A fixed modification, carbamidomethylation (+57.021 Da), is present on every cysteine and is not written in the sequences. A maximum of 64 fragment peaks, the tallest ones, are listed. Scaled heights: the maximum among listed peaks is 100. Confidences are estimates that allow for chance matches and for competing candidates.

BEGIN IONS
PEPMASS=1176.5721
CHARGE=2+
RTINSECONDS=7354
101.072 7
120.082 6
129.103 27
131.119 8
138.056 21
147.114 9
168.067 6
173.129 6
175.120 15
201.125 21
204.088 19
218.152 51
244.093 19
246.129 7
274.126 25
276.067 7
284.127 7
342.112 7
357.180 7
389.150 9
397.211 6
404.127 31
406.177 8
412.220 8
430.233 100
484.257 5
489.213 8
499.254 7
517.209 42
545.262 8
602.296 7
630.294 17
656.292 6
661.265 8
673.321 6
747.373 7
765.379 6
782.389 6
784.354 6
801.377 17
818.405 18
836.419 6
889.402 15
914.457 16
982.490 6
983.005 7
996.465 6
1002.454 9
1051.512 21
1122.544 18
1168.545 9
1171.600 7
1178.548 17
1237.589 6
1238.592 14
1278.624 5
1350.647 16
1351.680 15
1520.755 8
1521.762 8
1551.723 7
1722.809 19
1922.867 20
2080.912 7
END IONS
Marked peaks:
147.114	y1 +K
218.152	y2 +A
430.233	y4 +PD
545.262	y5 +D
673.321	y6 +Q
801.377	y7 +Q
914.457	y8 +L
1051.512	y9 +H
1122.544	y10 +A
1237.589	y11 +D
1350.647	y12 +L
1520.755	y14 +AV
818.405	y15(2+) +D
1722.809	y16 +S
982.490	y18(2+) +QI
274.126	b2 +IC
389.150	b3 +D
517.209	b4 +Q
630.294	b5 +I
1002.454	b9
1551.723	b14
1922.867	b17 +QQD
129.103	y1-H2O
201.125	y2-NH3
412.220	y4-H2O
656.292	y6-NH3
784.354	y7-NH3
246.129	a2
489.213	a4
602.296	a5
244.093	internal DQ
276.067	internal CD
284.127	internal PDA
357.180	internal DQI
404.127	internal CDQ
101.072	imm. Q
1521.762	y14 M+1
Plausible peptides:
1. ICDQISDAVLDAHLQQDPDAK | 90%
PTMs: only the fixed ones; Monoisotopic mass: 2351.1063 Da; Precursor mass error: +9.9 ppm; Intensity explained: 71%; Bonds covered: 17 of 20; Order not shown by the fragments: I1-C2, A8-V9, P18-D19

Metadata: Material from Homo sapiens was analysed. Experimental condition: method: Q Exactive, LC-MS/MS. Proteolysis: trypsin. Peptides were fragmented with HCD.